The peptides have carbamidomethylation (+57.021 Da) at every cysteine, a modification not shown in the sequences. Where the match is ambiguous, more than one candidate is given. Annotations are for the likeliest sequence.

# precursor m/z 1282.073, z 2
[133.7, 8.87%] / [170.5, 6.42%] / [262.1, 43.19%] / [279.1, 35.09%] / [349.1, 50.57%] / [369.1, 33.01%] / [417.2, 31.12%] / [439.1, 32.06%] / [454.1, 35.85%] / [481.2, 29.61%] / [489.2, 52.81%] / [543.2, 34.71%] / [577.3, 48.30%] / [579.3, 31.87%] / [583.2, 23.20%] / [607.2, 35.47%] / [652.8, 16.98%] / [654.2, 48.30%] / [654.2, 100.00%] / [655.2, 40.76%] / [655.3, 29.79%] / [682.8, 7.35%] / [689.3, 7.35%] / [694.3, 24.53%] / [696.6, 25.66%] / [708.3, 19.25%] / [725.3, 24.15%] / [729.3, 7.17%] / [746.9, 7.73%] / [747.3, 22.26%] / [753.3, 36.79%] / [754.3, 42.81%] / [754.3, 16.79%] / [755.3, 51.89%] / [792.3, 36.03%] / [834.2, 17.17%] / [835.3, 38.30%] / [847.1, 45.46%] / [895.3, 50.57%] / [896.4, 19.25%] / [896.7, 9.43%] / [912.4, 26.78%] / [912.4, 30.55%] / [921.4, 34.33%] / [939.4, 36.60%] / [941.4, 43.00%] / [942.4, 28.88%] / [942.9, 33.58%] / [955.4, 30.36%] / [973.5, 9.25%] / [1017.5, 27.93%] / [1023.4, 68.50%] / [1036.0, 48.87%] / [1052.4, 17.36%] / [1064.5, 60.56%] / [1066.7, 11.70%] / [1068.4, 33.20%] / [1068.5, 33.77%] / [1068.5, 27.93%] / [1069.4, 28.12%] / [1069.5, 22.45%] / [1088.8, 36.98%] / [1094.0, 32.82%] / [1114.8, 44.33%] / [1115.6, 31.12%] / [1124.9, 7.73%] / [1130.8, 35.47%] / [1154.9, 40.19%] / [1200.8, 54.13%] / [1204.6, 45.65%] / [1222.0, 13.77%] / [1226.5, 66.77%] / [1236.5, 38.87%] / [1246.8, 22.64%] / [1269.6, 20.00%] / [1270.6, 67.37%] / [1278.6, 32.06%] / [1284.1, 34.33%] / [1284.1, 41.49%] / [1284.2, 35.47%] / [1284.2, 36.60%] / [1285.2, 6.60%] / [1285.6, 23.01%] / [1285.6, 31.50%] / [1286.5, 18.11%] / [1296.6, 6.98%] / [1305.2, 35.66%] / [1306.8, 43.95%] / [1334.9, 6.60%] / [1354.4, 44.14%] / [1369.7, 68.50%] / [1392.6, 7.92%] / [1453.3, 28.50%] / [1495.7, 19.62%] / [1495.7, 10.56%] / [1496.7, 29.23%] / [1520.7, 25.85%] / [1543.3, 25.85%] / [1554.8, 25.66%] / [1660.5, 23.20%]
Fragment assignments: 262.1 is y2, 349.1 is y3, 579.3 is y5, 912.4 is y8, 1285.6 is y11, 1495.7 is y13, 955.4 is y16^2+, 1246.8 is y20^2+, 654.2 is b5, 753.3 is b6, 939.4 is b7, 1068.5 is b8, 1278.6 is b10, 1392.6 is b11, 1520.7 is b12, 747.3 is y7-H2O, 489.2 is b4-H2O, 921.4 is b7-H2O, 725.3 is a6, 655.2 is b5 isotope, 1286.5 is y11 isotope
Match: AFCQFVWEPINQMFDAVMSDK
Confidence: 98%
PTMs: only the fixed ones
Calculated monoisotopic mass: 2562.1382 Da
Intensity explained: 23%
Cleavages seen: 12 of 20
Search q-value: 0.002
Order taken from the database: F2-F5, P9-I10, F14-A16, V17-M18, D20-K21

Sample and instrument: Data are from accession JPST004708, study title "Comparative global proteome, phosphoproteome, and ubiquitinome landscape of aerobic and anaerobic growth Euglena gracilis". Taxonomy: Euglena gracilis. Experimental condition: strain: NIES-48; material: cells; treatment: anaerobic (sealed, dark, no shaking, 2 days); medium: nitrogen-free modified Cramer-Myers medium pH 3.5; extract: K-epsilon-GG ubiquitin remnant peptide enrichment; method: timsTOF HT, 60 min gradient, DDA. The digestion used trypsin. MS2 resolution: low (0.5 m/z tolerance).